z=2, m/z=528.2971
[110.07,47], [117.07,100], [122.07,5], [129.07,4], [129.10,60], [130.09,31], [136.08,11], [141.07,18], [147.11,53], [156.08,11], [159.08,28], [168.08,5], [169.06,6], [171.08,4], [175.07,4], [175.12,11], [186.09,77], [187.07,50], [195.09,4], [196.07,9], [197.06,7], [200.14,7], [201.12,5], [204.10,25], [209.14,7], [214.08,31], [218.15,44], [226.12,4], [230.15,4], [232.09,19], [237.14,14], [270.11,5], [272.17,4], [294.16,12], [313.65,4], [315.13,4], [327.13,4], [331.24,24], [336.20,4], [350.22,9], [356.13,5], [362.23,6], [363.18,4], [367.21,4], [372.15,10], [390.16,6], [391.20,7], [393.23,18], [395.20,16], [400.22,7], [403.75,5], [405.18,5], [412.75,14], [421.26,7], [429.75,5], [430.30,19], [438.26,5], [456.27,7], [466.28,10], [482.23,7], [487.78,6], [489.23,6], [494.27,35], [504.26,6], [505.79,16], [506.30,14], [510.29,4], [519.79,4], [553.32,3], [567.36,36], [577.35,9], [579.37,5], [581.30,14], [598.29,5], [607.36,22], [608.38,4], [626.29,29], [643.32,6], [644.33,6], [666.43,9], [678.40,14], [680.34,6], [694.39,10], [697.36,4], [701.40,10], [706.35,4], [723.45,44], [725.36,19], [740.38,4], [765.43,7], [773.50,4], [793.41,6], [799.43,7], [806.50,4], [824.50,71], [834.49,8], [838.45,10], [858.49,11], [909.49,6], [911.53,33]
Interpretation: (+57.02)-SSTGVHVIAK
Posterior probability: 0.75
Other contenders: none found
Measured neutral mass: 1054.580 Da
Labelled peaks: y1 (147.11), y2 (218.15), y3 (331.24), y4 (430.30), y5 (567.36), y6 (666.43), y7 (723.45), y7^2+ (362.23), y8 (824.50), y8^2+ (412.75), y9 (911.53), y9^2+ (456.27), b2 (232.09), b4 (390.16), b5 (489.23), b6 (626.29), b6^2+ (313.65), b7 (725.36), b7^2+ (363.18), b8 (838.45), b9 (909.49), y1-H2O (129.10), y1-NH3 (130.09), y2-H2O (200.14), y2-NH3 (201.12), y8-H2O (806.50), y8-H2O^2+ (403.75), b2-H2O (214.08), b3-H2O (315.13), b4-H2O (372.15), a1 (117.07), a2 (204.10), a6 (598.29), a7 (697.36), internal TG-H2O (141.07), internal TG (159.08), internal VH-CO (209.14), internal VH (237.14), internal GVH (294.16), internal VHV (336.20), internal HVI (350.22), internal GVHV (393.23), internal TGVH (395.20), internal HVIA (421.26), imm H (110.07)

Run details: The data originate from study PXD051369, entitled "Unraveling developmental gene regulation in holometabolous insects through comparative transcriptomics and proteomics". The sample was taken from Bombyx mori. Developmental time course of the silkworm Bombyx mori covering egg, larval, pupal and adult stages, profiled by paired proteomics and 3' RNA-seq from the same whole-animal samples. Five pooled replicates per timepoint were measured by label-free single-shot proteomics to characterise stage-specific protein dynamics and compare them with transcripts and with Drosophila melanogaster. Recorded for this sample: material: whole animal; time: pupa, day 3 post-pupation; stage: pupa. Digest: trypsin. Instrument used: Orbitrap Exploris 480. Fragmentation used: HCD.